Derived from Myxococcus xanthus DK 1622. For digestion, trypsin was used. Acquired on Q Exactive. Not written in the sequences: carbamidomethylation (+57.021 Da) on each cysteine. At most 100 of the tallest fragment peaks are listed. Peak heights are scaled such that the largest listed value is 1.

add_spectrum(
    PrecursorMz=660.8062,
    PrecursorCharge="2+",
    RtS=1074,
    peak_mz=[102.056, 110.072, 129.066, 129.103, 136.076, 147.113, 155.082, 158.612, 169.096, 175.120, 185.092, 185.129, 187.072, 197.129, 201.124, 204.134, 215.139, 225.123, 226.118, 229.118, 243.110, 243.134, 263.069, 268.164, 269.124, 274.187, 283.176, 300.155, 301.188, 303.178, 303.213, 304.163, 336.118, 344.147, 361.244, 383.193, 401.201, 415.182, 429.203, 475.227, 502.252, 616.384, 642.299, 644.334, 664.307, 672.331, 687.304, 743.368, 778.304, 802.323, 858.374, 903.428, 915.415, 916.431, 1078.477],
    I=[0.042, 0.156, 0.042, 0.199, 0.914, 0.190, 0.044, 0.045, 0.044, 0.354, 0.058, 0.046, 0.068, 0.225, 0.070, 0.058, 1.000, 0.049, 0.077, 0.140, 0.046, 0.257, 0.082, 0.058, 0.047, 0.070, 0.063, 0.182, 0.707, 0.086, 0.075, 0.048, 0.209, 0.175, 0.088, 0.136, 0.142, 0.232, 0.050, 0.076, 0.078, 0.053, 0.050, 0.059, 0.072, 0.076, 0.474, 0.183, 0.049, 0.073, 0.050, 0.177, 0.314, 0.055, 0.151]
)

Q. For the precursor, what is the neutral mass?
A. Multiplying (m/z − 1.00728) by 2 gives a neutral mass of 1319.598 Da.

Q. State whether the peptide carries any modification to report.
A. The answer is no.

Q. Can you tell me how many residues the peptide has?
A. It contains 12 residues.

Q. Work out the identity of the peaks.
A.
- 102.056: a1
- 129.103: y1-18
- 136.076: Imm-Y
- 147.113: y1
- 155.082: int(PG)
- 187.072: int(DA)
- 204.134: y2
- 215.139: a2
- 225.123: b2-18
- 243.110: int(NQ)
- 243.134: b2
- 283.176: y3-18
- 301.188: y3
- 336.118: int(YGD)
- 672.331: y6
- 743.368: y7
- 915.415: y9
- 1078.477: y10

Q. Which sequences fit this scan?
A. EIYGDANQEPGK
P(correct): 99%

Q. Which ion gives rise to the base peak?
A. m/z 215.139 is assigned as a2, that is, the first 2 residues (EI), charge 1+, minus CO.